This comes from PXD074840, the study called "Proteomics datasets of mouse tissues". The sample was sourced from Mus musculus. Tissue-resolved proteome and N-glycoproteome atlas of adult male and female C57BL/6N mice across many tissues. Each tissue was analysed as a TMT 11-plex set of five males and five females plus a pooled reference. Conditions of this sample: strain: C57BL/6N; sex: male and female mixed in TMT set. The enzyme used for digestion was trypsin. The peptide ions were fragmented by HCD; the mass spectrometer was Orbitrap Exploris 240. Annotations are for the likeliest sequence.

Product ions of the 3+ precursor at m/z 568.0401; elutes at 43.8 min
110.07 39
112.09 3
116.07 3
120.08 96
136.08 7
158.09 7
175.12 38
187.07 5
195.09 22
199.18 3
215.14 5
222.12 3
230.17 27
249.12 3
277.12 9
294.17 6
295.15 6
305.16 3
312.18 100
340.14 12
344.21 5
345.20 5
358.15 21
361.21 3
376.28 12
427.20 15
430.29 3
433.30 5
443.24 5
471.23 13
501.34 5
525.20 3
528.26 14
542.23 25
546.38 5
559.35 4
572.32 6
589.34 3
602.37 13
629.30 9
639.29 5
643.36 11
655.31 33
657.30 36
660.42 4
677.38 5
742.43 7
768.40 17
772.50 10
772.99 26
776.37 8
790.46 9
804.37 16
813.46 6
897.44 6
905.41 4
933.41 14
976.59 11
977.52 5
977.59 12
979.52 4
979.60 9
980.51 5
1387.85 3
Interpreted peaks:
376.28: y1 +K[+229.1629]
602.37: y3 +PE
430.29: b2 +[+229.1629]-TV
501.34: b5++ +TIK[+229.1629]
230.17: tag ion
Interpretation: [+229.1629]-TVTIK[+229.1629]VPEK[+229.1629]
Confidence: 90%
Alternatives: nothing close
Monoisotopic mass: 1701.1009 Da
Bonds covered: 4 of 8
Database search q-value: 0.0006
Protein match: Aldehyde dehydrogenase X, mitochondrial (Aldh1b1, Q9CZS1)
Protein's organism: Mus musculus
Order taken from the database: T1-V2, T3-K5, P7-E8